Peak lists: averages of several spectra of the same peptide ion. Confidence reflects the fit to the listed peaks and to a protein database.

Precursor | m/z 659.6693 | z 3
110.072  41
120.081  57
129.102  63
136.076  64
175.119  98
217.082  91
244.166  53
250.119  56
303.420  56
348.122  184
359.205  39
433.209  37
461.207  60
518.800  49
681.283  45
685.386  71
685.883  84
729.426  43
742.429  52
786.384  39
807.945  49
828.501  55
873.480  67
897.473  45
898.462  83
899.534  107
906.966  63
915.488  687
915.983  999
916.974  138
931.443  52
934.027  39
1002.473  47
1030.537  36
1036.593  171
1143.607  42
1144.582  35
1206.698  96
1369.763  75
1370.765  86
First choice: MSEM(+15.99)IYGIHAVQALLER - 0.65 or M(+15.99)SEMIYGIHAVQALLER - 0.30
Protein match: 23S rRNA (guanosine-2'-O-)-methyltransferase RlmB (rlmB, P63177)
Fragment assignments (top candidate):
110.072  41 "imm(H)"
120.081  57 "?"
129.102  63 "?"
136.076  64 "imm(Y)"
175.119  98 "y1"
217.082  91 "?"
244.166  53 "?"
250.119  56 "?"
303.420  56 "?"
348.122  184 "b3"
359.205  39 "?"
433.209  37 "?"
461.207  60 "?"
518.800  49 "y9++"
681.283  45 "?"
685.386  71 "y12++"
685.883  84 "y12++ iso1"
729.426  43 "y6"
742.429  52 "?"
786.384  39 "?"
807.945  49 "?"
828.501  55 "y7"
873.480  67 "?"
897.473  45 "?"
898.462  83 "?"
899.534  107 "y8"
906.966  63 "?"
915.488  687 "?"
915.983  999 "?"
916.974  138 "?"
931.443  52 "?"
934.027  39 "?"
1002.473  47 "?"
1030.537  36 "?"
1036.593  171 "y9"
1143.607  42 "?"
1144.582  35 "?"
1206.698  96 "y11"
1369.763  75 "y12"
1370.765  86 "y12 iso1"

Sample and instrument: The sample was prepared from Escherichia coli. Tandem mass spectra were obtained by HCD.